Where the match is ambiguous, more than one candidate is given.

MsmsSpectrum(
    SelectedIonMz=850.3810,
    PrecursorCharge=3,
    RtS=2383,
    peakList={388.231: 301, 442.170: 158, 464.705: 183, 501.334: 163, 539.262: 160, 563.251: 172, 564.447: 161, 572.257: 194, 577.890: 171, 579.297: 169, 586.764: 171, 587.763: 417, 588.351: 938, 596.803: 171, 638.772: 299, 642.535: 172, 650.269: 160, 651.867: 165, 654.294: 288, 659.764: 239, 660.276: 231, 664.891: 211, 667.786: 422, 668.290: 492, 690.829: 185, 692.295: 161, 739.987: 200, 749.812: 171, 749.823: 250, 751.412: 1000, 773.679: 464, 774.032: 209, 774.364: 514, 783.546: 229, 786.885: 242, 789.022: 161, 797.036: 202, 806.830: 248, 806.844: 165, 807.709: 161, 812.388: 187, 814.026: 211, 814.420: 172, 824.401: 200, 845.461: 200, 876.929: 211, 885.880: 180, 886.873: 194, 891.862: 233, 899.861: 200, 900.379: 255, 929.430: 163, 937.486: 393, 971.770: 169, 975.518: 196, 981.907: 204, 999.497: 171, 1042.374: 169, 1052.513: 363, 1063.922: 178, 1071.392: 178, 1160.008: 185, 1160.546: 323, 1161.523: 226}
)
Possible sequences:
1. NDPENKNDPFYYDWYSLRVGG | 0.90
Modifications: none
Molecular formula: C116H157N29O37
Calculated monoisotopic mass: 2548.1295 Da
Intensity explained: 34%
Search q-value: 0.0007
Taxon: Mus musculus
Measured neutral mass: 2548.121 Da
Residues the ladder does not order: N1-D2, P3-Y11, S16-L17, R18-G21
Fragment annotation: 388.23 y4, 588.35 y6, 667.79 b11^2, 668.29 b11^2+i, 751.41 y7, 774.03 y19^3, 774.36 y19^3+i, 806.83 b13^2, 899.86 b14^2, 937.49 y8, 1052.51 y9, 1160.55 y19^2

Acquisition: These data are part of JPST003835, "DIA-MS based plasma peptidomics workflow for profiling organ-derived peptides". Species sampled: Mus musculus. A protease was not used on the sample before the peptides were measured. Which instrument? timsTOF HT.